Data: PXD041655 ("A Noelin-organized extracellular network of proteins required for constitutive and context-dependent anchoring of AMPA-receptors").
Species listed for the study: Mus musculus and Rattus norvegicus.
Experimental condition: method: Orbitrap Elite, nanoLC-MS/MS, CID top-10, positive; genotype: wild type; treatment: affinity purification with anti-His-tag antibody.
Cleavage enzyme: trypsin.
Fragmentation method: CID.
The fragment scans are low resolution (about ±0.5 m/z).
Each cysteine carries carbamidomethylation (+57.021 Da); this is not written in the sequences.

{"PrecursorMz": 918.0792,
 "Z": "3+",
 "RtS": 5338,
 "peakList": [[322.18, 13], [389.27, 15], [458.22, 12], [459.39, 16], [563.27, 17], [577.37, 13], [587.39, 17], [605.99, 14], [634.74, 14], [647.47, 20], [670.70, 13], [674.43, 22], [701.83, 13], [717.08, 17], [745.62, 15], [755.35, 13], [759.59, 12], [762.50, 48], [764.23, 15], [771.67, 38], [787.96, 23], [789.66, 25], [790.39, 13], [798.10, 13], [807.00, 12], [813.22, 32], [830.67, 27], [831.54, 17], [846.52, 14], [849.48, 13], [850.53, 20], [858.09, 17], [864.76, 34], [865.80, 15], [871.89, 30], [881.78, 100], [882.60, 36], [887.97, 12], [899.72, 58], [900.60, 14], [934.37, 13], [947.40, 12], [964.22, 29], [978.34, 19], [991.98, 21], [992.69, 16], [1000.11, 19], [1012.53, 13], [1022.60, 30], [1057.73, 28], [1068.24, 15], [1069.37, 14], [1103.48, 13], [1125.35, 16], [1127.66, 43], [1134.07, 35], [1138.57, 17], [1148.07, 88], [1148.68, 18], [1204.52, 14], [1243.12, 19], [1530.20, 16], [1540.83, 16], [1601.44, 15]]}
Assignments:
y5 563.27
y7 +AQ 762.50
y8 +S 849.48
y10 +YS[Formyl] 1127.66
y13 +WQV 1540.83
y17++ 991.98
y20++ +PTN 1148.07
y21++ +L 1204.52
b5 458.22
b14++ 764.23
b15++ +V 813.22
y6-NH3 674.43
y9-NH3 947.40
b9-NH3 850.53
b19-H2O++ 1022.60
Best hit: STGVLPTNPEESWQVYS[Formyl]SAQDSEGR, probability 0.35; or other, probability 0.65
Measured neutral mass: 2751.216 Da